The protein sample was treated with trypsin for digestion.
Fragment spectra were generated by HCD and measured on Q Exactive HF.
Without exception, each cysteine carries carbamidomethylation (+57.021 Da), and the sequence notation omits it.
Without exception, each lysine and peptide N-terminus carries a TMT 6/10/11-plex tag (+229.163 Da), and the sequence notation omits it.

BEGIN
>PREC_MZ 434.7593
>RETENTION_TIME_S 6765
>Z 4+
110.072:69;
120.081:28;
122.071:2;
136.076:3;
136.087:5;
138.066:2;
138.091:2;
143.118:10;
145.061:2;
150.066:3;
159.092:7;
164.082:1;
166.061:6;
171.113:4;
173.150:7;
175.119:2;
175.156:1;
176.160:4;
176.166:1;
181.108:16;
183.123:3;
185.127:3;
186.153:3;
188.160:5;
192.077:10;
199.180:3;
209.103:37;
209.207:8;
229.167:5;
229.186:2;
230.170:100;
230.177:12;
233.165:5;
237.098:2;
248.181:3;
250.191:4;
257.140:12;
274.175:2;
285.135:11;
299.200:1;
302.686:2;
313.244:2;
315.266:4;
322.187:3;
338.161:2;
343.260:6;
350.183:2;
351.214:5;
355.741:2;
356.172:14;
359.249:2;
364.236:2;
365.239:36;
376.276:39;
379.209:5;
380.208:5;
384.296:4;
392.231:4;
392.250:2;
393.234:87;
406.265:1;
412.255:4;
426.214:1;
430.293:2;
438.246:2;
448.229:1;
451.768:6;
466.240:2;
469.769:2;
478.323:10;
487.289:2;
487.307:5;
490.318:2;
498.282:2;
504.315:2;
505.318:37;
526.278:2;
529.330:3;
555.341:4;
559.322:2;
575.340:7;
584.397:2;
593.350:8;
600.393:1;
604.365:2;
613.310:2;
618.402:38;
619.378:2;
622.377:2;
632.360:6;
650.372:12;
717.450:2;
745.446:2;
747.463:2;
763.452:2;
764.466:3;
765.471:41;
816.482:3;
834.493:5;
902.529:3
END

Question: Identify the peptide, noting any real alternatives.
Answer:
1) YLSGIAHFLEK [99%]

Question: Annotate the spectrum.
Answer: 230.17 = cleaved tag; 393.23 = b1+; 110.07 = Imm-H; 765.47 = y4+; 376.28 = y1+; 618.40 = y3+; 505.32 = y2+; 209.10 = int(AH); 365.24 = a1+; 120.08 = Imm-F; 181.11 = int(AH-CO); 356.17 = int(AHF); 257.14 = int(HF-CO); 650.37 = b4+; 285.14 = int(HF); 143.12 = int(GI-CO); 478.32 = a2+; 593.35 = b3+; 575.34 = b3-H2O+; 632.36 = b4-H2O+; 451.77 = y5++; 834.49 = b6+; 487.31 = y2-H2O+; 379.21 = int(GIAH); 171.11 = int(GI); 816.48 = b6-H2O+; 902.53 = y5+; 322.19 = int(IAH); 185.13 = int(IA); 136.08 = Imm-Y; 763.45 = b5+; 745.45 = b5-H2O+; 747.46 = y4-H2O+; 487.29 = y6++; 622.38 = a4+; 145.06 = int(SG); 359.25 = y1-NH3+; 600.39 = y3-H2O+

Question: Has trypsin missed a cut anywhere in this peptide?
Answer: Zero.

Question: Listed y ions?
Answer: y1, y2, y3, y4, y5 and y6.

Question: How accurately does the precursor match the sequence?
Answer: Calculated m/z: 434.7591; error: +0.4 ppm.

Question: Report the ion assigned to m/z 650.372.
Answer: That's b4+ at m/z 650.372, in other words the first 4 residues (YLSG), charge 1+.